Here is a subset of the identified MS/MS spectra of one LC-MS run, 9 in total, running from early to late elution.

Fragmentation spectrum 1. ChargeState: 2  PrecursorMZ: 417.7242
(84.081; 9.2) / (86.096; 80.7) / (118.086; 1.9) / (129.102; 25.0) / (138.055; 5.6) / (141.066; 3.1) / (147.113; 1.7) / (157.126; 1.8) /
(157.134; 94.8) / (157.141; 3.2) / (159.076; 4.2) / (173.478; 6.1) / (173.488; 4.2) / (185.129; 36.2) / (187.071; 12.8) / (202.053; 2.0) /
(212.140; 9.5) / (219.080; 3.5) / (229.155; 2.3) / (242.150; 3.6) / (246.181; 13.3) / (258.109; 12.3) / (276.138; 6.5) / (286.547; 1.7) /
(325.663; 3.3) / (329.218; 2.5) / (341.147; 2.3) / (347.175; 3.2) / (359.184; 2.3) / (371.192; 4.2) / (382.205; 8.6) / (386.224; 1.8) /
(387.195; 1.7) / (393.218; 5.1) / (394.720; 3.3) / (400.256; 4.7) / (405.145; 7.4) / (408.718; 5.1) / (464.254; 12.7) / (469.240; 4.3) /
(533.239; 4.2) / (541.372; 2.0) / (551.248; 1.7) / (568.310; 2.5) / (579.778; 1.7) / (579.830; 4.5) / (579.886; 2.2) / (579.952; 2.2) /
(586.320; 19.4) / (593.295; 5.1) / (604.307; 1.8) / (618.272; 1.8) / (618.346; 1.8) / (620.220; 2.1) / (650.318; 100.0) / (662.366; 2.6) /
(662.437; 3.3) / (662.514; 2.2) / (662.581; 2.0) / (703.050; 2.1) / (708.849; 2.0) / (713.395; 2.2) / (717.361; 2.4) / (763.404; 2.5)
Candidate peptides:
1) ALGEAM[Oxidation]KV (secure, 99%)
Interpreted peaks:
| m/z | ion |
|---|---|
| 650.318 | y(6) |
| 157.134 | a(2) |
| 86.096 | imm. L/I |
| 185.129 | b(2) |
| 586.320 | y(6)-CH4SO |
| 246.181 | y(2) |
| 187.071 | GE internal |
| 464.254 | y(4) |
| 258.109 | GEA internal |
| 84.081 | imm. K-NH3 |
| 382.205 | y(7)²⁺ |
| 405.145 | GEAM[Oxidation] internal |
| 276.138 | M[Oxidation]K internal |
| 593.295 | y(5) |
| 408.718 | p-H2O²⁺ |
| 393.218 | y(3) |
| 400.256 | y(4)-CH4SO |
| 371.192 | b(4) |
| 159.076 | GE-CO internal |
| 242.150 | b(3) |
| 219.080 | AM[Oxidation] internal |
| 325.663 | y(6)²⁺ |
| 347.175 | AM[Oxidation]K internal |
| 763.404 | y(7) |
| 329.218 | y(3)-CH4SO |
| 717.361 | b(7) |
| 359.184 | b(7)²⁺ |
| 229.155 | y(2)-NH3 |
| 118.086 | y(1) |

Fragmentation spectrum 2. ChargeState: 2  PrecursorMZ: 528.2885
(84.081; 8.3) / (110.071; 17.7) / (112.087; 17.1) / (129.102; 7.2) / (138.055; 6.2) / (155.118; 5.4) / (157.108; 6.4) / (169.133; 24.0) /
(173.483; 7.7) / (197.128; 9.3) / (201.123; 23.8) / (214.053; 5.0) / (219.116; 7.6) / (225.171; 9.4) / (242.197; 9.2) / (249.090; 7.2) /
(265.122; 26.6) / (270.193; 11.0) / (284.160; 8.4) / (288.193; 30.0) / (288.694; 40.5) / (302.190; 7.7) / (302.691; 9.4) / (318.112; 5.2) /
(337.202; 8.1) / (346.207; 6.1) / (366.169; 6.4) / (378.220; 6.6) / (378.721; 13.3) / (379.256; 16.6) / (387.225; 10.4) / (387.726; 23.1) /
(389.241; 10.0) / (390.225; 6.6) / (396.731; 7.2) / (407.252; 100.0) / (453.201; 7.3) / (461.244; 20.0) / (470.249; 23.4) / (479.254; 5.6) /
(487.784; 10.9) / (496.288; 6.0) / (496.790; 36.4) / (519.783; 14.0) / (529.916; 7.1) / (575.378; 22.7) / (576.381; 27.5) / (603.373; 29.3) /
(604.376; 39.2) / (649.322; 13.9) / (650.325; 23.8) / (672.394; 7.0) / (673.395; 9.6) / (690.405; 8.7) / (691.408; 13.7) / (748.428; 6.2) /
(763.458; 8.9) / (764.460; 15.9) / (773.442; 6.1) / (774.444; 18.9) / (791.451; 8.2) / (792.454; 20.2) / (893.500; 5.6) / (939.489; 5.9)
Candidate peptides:
1) RIHPVSTM[Oxidation]V (secure, 99%)
Interpreted peaks:
| m/z | ion |
|---|---|
| 407.252 | b(3) |
| 603.373 | b(5) |
| 265.122 | y(2) |
| 201.123 | y(2)-CH4SO |
| 575.378 | a(5) |
| 110.071 | imm. H |
| 112.087 | imm. R-NH3 |
| 379.256 | a(3) |
| 649.322 | y(6) |
| 270.193 | b(2) |
| 387.225 | b(7)-H2O²⁺ |
| 389.241 | b(3)-H2O |
| 242.197 | a(2) |
| 763.458 | a(7) |
| 690.405 | b(6) |
| 284.160 | PVS internal |
| 791.451 | b(7) |
| 302.190 | b(5)²⁺ |
| 453.201 | y(4) |
| 672.394 | b(6)-H2O |
| 390.225 | b(3)-NH3 |
| 366.169 | y(3) |
| 773.442 | b(7)-H2O |
| 496.288 | p-CH4SO²⁺ |

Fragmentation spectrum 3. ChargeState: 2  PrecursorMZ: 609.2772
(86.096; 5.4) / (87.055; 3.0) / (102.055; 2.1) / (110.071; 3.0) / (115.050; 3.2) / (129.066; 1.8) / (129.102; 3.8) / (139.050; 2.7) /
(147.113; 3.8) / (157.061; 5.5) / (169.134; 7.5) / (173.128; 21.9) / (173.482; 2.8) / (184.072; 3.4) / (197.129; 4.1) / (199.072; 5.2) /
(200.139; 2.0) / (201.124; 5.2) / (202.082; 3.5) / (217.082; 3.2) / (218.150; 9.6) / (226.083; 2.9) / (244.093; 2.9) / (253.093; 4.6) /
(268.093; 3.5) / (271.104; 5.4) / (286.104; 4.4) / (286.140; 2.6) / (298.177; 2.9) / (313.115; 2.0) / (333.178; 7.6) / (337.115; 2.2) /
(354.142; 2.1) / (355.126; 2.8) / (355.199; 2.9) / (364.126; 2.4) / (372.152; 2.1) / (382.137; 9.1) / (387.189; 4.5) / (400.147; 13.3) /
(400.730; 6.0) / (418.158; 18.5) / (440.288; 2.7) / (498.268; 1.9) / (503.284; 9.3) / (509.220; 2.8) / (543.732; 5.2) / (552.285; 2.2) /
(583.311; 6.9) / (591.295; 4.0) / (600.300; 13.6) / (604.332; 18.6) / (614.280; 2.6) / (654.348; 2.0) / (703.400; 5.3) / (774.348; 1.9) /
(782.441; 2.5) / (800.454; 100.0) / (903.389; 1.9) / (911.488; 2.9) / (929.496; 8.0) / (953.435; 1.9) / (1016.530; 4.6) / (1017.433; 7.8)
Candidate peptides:
1) SLNEM[Oxidation]EHQTL (probable, 90%)
Interpreted peaks:
| m/z | ion |
|---|---|
| 173.128 | a(2) |
| 1017.433 | y(8) |
| 86.096 | imm. L/I |
| 201.124 | b(2) |
| 543.732 | b(9)²⁺ |
| 87.055 | imm. N |
| 110.071 | imm. H |
| 509.220 | y(8)²⁺ |
| 102.055 | imm. E |
| 903.389 | y(7) |
| 498.268 | y(4) |
| 774.348 | y(6) |
| 953.435 | y(8)-CH4SO |

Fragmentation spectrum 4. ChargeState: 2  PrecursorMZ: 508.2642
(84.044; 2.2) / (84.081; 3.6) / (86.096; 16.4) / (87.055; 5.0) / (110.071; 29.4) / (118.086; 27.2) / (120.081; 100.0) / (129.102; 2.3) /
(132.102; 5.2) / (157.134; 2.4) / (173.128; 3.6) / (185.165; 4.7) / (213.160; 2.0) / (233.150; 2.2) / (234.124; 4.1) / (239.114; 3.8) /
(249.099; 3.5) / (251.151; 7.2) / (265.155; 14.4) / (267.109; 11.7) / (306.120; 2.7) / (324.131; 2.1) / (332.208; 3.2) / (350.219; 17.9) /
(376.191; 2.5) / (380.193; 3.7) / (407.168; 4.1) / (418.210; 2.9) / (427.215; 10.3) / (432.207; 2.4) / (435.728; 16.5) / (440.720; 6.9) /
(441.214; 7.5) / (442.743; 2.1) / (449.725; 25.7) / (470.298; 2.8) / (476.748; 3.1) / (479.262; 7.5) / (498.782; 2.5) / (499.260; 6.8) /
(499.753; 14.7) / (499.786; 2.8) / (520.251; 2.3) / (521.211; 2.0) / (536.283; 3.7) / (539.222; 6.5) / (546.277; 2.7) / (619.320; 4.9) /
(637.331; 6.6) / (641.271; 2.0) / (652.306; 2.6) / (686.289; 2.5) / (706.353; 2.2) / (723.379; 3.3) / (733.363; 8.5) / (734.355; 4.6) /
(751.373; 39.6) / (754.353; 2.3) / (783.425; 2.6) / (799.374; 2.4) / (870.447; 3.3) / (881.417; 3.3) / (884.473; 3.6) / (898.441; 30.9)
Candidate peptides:
1) VLHEGTNFV (secure, 99%)
Interpreted peaks:
| m/z | ion |
|---|---|
| 120.081 | imm. F |
| 751.373 | b(7) |
| 898.441 | b(8) |
| 110.071 | imm. H |
| 118.086 | y(1) |
| 449.725 | b(8)²⁺ |
| 350.219 | b(3) |
| 86.096 | imm. L/I |
| 499.753 | p-NH3²⁺ |
| 265.155 | y(2) |
| 267.109 | HE internal |
| 733.363 | b(7)-H2O |
| 441.214 | b(8)-NH3²⁺ |
| 479.262 | b(4) |
| 251.151 | LH internal |
| 440.720 | b(8)-H2O²⁺ |
| 499.260 | p-H2O²⁺ |
| 637.331 | b(6) |
| 87.055 | imm. N |
| 619.320 | b(6)-H2O |
| 185.165 | a(2) |
| 239.114 | HE-CO internal |
| 380.193 | LHE internal |
| 536.283 | b(5) |
| 249.099 | HE-H2O internal |
| 723.379 | a(7) |
| 881.417 | b(8)-NH3 |
| 870.447 | a(8) |
| 332.208 | b(3)-H2O |
| 306.120 | HEG-H2O internal |
| 376.191 | b(7)²⁺ |
| 84.044 | imm. E-H2O |
| 324.131 | HEG internal |
| 213.160 | b(2) |

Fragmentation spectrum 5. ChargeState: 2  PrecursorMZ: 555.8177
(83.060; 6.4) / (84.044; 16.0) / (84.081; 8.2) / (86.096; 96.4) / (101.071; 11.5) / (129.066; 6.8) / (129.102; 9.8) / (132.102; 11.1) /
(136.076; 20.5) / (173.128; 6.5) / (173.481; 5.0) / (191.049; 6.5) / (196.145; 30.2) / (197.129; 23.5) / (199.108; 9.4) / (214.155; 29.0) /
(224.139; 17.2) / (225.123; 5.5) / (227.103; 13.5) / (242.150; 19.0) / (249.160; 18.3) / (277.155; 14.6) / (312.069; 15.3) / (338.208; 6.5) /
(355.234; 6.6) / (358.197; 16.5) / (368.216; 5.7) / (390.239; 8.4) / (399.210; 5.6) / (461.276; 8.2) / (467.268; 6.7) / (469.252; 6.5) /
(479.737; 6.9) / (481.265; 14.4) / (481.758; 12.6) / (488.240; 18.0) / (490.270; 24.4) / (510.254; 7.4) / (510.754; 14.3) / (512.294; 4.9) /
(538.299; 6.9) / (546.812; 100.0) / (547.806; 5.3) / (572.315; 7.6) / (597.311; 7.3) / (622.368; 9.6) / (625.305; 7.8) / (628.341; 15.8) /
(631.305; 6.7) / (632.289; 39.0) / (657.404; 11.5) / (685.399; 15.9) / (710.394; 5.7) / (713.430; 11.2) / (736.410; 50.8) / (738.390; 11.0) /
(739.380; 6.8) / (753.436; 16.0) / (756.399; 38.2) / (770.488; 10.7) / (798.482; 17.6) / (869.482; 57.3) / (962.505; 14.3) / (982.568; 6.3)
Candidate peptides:
1) QLIQRNPEI (secure, 99%)
Interpreted peaks:
| m/z | ion |
|---|---|
| 546.812 | p-H2O²⁺ |
| 86.096 | imm. L/I |
| 869.482 | y(7) |
| 736.410 | b(6)-NH3 |
| 756.399 | y(6) |
| 214.155 | a(2) |
| 490.270 | b(8)²⁺ |
| 242.150 | b(2) |
| 224.139 | b(2)-H2O |
| 358.197 | y(3) |
| 753.436 | b(6) |
| 84.044 | imm. E-H2O |
| 628.341 | y(5) |
| 481.265 | b(8)-H2O²⁺ |
| 962.505 | b(8)-NH3 |
| 227.103 | PE internal |
| 481.758 | b(8)-NH3²⁺ |
| 101.071 | a(1) |
| 132.102 | y(1) |
| 738.390 | y(6)-H2O |
| 622.368 | b(5)-NH3 |
| 199.108 | PE-CO internal |
| 739.380 | y(6)-NH3 |
| 355.234 | b(3) |
| 338.208 | b(3)-NH3 |
| 982.568 | y(8) |
| 368.216 | b(6)-H2O²⁺ |
| 399.210 | QRN internal |
| 225.123 | b(2)-NH3 |
| 512.294 | IQRN internal |

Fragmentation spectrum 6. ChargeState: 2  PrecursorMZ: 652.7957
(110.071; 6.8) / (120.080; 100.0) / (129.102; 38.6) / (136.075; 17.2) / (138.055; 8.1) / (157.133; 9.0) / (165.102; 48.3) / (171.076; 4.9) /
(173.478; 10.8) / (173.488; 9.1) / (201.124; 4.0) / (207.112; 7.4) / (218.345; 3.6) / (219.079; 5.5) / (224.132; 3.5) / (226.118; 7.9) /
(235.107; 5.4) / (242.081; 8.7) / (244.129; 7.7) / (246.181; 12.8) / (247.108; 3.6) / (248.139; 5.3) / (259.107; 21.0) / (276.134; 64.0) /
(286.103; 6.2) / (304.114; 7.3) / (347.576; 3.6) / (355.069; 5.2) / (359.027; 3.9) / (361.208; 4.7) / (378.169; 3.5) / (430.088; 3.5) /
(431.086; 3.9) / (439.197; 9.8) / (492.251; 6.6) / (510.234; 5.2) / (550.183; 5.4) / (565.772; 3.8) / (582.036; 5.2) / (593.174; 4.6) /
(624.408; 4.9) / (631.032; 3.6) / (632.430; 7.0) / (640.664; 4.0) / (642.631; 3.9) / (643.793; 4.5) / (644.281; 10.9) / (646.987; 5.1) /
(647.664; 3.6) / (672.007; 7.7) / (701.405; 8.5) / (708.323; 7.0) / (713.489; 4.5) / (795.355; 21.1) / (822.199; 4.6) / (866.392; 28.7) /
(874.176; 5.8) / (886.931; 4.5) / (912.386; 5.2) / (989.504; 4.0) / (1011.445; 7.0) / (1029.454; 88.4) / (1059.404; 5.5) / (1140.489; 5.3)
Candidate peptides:
1) FQYASTDMDKV (secure, 99%)
Interpreted peaks:
| m/z | ion |
|---|---|
| 120.080 | imm. F |
| 1029.454 | y(9) |
| 276.134 | b(2) |
| 866.392 | y(8) |
| 795.355 | y(7) |
| 259.107 | b(2)-NH3 |
| 136.075 | imm. Y |
| 246.181 | y(2) |
| 644.281 | p-NH3²⁺ |
| 439.197 | b(3) |
| 244.129 | DK internal |
| 207.112 | YA-CO internal |
| 304.114 | STD internal |
| 1011.445 | y(9)-H2O |
| 708.323 | y(6) |
| 492.251 | y(4) |
| 286.103 | STD-H2O internal |
| 1059.404 | b(9) |
| 235.107 | YA internal |
| 248.139 | a(2) |
| 1140.489 | y(10)-NH3 |
| 510.234 | b(4) |
| 361.208 | y(3) |
| 643.793 | p-H2O²⁺ |

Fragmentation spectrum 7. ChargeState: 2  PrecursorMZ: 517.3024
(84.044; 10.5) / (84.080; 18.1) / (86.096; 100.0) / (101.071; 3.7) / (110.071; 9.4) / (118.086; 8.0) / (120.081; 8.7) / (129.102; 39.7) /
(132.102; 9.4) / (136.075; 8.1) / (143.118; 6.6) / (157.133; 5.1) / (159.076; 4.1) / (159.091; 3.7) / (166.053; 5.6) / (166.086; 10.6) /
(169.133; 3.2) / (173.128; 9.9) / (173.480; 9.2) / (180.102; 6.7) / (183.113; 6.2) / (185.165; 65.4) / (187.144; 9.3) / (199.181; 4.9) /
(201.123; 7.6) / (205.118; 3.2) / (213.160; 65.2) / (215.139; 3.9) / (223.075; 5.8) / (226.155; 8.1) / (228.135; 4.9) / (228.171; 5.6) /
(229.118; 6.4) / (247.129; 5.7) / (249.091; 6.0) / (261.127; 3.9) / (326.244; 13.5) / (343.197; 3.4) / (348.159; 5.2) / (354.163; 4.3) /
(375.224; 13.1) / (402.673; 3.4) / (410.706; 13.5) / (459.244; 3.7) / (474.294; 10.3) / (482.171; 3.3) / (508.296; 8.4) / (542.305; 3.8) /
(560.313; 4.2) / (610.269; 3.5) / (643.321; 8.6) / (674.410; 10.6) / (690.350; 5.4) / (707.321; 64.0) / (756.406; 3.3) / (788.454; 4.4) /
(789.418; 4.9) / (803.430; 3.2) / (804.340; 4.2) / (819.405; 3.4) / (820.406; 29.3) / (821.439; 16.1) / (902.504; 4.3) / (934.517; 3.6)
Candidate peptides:
1) VLM[Oxidation]TVVKDL (secure, 99%)
Interpreted peaks:
| m/z | ion |
|---|---|
| 86.096 | imm. L/I |
| 185.165 | a(2) |
| 213.160 | b(2) |
| 84.080 | imm. K-NH3 |
| 821.439 | y(7) |
| 375.224 | y(3) |
| 674.410 | y(6) |
| 474.294 | y(4) |
| 173.128 | TV-CO internal |
| 132.102 | y(1) |
| 508.296 | p-H2O²⁺ |
| 201.123 | TV internal |
| 229.118 | y(2)-H2O |
| 183.113 | TV-H2O internal |
| 249.091 | M[Oxidation]T internal |
| 247.129 | y(2) |
| 228.171 | VK internal |
| 348.159 | M[Oxidation]TV internal |
| 902.504 | b(8) |
| 560.313 | b(5) |
| 261.127 | LM[Oxidation] internal |
| 542.305 | b(5)-H2O |
| 934.517 | y(8) |
| 343.197 | VKD internal |
| 803.430 | y(7)-H2O |

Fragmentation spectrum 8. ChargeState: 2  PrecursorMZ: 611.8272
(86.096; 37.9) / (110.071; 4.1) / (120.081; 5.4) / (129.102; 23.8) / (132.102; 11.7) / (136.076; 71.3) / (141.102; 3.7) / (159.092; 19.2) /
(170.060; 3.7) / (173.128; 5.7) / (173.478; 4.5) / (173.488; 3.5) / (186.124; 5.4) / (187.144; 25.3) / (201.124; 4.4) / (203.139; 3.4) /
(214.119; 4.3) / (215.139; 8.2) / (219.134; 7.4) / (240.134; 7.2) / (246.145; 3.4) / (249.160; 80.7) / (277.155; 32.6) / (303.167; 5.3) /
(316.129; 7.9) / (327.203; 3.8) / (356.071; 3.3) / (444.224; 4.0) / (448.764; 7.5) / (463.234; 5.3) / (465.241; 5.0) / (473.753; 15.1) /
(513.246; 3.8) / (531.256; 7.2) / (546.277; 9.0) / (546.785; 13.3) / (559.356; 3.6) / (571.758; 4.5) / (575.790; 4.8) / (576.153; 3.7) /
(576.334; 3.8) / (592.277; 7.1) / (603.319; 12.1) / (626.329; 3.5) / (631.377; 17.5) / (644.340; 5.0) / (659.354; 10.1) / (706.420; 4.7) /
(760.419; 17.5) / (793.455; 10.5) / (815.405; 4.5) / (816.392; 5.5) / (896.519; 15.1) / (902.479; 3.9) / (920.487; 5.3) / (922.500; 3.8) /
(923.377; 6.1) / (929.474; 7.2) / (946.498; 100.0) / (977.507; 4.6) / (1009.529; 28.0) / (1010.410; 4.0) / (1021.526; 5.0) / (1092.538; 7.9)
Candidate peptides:
1) YIWEKSIGNL (secure, 99%)
Interpreted peaks:
| m/z | ion |
|---|---|
| 946.498 | y(8) |
| 249.160 | a(2) |
| 136.076 | imm. Y |
| 86.096 | imm. L/I |
| 277.155 | b(2) |
| 159.092 | imm. W |
| 631.377 | y(6) |
| 760.419 | y(7) |
| 473.753 | y(8)²⁺ |
| 603.319 | p-NH3²⁺ |
| 132.102 | y(1) |
| 546.277 | b(9)²⁺ |
| 316.129 | WE internal |
| 929.474 | y(8)-NH3 |
| 531.256 | WEKS internal |
| 592.277 | b(4) |
| 173.128 | SI-CO internal |
| 303.167 | y(3) |
| 920.487 | b(7) |
| 463.234 | b(3) |
| 465.241 | y(8)-NH3²⁺ |
| 977.507 | b(8) |
| 201.124 | SI internal |
| 444.224 | WEK internal |
| 902.479 | b(7)-H2O |
| 246.145 | y(2) |

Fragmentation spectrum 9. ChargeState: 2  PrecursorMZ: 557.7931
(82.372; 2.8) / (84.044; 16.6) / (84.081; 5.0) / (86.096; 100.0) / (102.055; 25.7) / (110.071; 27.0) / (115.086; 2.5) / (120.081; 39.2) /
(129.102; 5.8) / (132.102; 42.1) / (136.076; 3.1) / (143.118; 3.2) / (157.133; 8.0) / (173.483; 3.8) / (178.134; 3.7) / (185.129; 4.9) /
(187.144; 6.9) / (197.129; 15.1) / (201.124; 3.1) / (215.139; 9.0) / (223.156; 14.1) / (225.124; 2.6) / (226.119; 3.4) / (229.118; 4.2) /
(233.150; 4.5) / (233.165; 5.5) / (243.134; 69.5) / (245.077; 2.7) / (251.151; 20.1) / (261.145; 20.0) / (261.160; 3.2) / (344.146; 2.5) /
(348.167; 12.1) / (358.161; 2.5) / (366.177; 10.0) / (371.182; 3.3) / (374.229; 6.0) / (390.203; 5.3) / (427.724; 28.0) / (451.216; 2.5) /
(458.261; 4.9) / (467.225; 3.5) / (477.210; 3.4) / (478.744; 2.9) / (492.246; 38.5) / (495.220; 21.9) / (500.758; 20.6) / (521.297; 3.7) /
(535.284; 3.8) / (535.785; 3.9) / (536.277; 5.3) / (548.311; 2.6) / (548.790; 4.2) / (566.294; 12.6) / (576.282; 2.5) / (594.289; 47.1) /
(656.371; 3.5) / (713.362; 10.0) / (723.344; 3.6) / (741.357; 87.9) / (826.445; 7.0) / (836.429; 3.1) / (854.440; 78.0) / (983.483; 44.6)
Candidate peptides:
1) HLDEVFLEL (secure, 99%)
Interpreted peaks:
| m/z | ion |
|---|---|
| 86.096 | imm. L/I |
| 741.357 | b(6) |
| 854.440 | b(7) |
| 243.134 | y(2)-H2O |
| 594.289 | b(5) |
| 983.483 | b(8) |
| 132.102 | y(1) |
| 120.081 | imm. F |
| 492.246 | b(8)²⁺ |
| 427.724 | b(7)²⁺ |
| 110.071 | imm. H |
| 102.055 | imm. E |
| 495.220 | b(4) |
| 251.151 | b(2) |
| 261.145 | y(2) |
| 84.044 | imm. E-H2O |
| 223.156 | a(2) |
| 566.294 | a(5) |
| 348.167 | b(3)-H2O |
| 713.362 | a(6) |
| 366.177 | b(3) |
| 826.445 | a(7) |
| 374.229 | y(3) |
| 233.165 | FL-CO internal |
| 390.203 | FLE internal |
| 548.790 | p-H2O²⁺ |
| 229.118 | LD internal |
| 521.297 | y(4) |
| 723.344 | b(6)-H2O |
| 467.225 | a(4) |
| 477.210 | b(4)-H2O |
| 371.182 | b(6)²⁺ |
| 261.160 | FL internal |
| 836.429 | b(7)-H2O |
| 201.124 | LD-CO internal |
| 245.077 | DE internal |
| 576.282 | b(5)-H2O |
| 358.161 | LDE internal |
| 344.146 | DEV internal |

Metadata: Derived from Homo sapiens. The sample: run type: fraction series; strain: SK-N-MC expressing HLA-A*02:01; material: cells; health: Ewing sarcoma; treatment: interferon gamma; dose: 100 IU/mL; time: 24 h; extract: HLA class I peptides (bb7.2 immunoprecipitation); fraction: 6. Protease digestion: not performed. MS instrument: Orbitrap Fusion | fragmentation: HCD.